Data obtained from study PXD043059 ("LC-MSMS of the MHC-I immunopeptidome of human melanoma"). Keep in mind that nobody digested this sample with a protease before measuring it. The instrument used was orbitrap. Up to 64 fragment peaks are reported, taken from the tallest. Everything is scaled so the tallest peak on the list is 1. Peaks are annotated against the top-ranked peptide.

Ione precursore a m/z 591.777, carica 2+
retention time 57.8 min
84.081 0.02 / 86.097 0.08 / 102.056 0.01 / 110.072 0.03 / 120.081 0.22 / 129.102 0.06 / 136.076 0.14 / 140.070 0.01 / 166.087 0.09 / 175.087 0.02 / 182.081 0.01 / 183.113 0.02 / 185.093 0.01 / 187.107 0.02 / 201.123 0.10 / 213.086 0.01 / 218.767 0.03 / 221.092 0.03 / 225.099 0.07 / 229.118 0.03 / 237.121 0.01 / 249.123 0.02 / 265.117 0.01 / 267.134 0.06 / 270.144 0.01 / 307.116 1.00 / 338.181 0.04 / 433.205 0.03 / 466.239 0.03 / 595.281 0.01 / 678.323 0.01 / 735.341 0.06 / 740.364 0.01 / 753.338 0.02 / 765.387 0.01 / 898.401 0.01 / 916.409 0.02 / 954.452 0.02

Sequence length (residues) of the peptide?
Residue count: 10.

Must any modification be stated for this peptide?
No, none to report.

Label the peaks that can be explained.
- 86.097: imm. L/I
- 102.056: imm. E
- 110.072: imm. H
- 120.081: imm. F
- 136.076: imm. Y
- 166.087: y1
- 225.099: b2
- 249.123: y2-H2O
- 267.134: y2
- 338.181: b3
- 466.239: b4
- 595.281: b5
- 735.341: b7-H2O
- 753.338: b7
- 898.401: b8-H2O
- 916.409: b8

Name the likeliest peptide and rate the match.
1) SHLQEGTYTF (99%)